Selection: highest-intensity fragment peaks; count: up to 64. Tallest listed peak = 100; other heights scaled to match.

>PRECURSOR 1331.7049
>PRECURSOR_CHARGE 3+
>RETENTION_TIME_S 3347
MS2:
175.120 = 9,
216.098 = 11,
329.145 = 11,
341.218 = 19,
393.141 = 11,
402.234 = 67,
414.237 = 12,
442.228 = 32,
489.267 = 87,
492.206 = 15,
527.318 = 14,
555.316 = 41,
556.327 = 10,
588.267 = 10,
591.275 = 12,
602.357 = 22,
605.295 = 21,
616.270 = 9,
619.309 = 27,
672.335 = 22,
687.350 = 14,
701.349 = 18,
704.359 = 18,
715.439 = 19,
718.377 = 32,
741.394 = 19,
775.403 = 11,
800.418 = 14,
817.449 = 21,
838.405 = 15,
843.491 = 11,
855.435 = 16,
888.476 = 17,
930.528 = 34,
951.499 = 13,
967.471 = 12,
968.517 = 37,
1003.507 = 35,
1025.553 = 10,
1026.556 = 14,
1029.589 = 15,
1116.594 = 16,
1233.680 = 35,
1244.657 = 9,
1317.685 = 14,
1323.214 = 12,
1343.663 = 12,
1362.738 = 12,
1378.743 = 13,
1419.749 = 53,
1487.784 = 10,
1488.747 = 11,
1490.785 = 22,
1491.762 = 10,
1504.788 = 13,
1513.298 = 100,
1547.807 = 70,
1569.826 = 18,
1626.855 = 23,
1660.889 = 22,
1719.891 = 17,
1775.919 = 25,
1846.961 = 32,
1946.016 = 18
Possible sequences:
* AGAELLWNLPGDLAADSILKKVDDAVGALTSSNPSEAKR, 0.90
PTMs: none | Explained intensity: 32% | Bond coverage: 10 of 38 | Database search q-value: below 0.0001 | Source protein: Outer membrane autotransporter barrel domain protein (Amuc_1283, B2URM3) | Protein positions: 2648-2686
Matched peaks:
y30++	1513.298
b6	555.316
b9	968.517
b5	442.228
y32++	1626.855
internal VGAL	341.218
b7	741.394
y31++	1569.826
y33++	1719.891
b8	855.435
b8-NH3	838.405
y13	1317.685
a6	527.318
y27++	1378.743
b9-NH3	951.499
y30-NH3++	1504.788
a5	414.237
b4	329.145
y15	1487.784
y1	175.120
b24-H2O++	1244.657

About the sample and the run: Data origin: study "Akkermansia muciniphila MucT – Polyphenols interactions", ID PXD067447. Sampled organism(s): Akkermansia muciniphila ATCC BAA-835. Experimental condition: strain: MucT (ATCC BAA-835); material: cells; medium: basal medium; treatment: vehicle control; time: 21 h. Peptides were produced with trypsin as the protease. Instrument: Orbitrap Exploris 480; fragmentation: HCD.